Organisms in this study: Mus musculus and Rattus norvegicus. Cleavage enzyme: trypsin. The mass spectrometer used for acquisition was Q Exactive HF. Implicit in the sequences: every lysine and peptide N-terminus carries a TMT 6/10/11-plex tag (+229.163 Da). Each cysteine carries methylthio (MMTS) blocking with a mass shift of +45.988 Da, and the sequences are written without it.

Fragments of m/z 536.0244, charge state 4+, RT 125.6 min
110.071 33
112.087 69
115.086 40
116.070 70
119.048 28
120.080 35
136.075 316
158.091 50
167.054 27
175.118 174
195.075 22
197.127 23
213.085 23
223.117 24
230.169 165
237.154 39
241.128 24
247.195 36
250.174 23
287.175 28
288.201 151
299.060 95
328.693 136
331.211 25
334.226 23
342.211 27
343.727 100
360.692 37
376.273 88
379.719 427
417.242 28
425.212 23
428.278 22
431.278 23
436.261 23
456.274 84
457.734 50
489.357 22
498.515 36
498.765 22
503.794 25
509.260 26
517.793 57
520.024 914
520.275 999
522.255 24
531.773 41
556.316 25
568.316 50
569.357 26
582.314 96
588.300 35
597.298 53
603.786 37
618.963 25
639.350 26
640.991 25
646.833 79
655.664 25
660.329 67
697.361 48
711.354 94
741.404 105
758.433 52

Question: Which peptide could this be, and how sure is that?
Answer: SRLGDLYEEEM(ox)RELR
Conf.: 0.99

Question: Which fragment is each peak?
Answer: y1 at 175.12, y2 at 288.20, y3 at 417.24, y4²⁺ at 287.18, y5²⁺ at 360.69, y6²⁺ at 425.21, b2²⁺ at 237.15, b5 at 758.43, b5²⁺ at 379.72, b6²⁺ at 436.26, b7²⁺ at 517.79, b8²⁺ at 582.31, b9²⁺ at 646.83, b10²⁺ at 711.35, y1-NH3 at 158.09, y4-NH3 at 556.32, y5-CH4SO²⁺ at 328.69, b2-NH3 at 456.27, b3-NH3 at 569.36, b5-NH3 at 741.40, p-CH4SO⁴⁺ at 520.02, imm(R-NH3) at 112.09, imm(Y) at 136.08, intact tag at 230.17, p-CH4SO⁴⁺ iso1 at 520.28

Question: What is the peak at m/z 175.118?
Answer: The ion at m/z 175.118 is y1, corresponding to the last residue (R), charge 1+.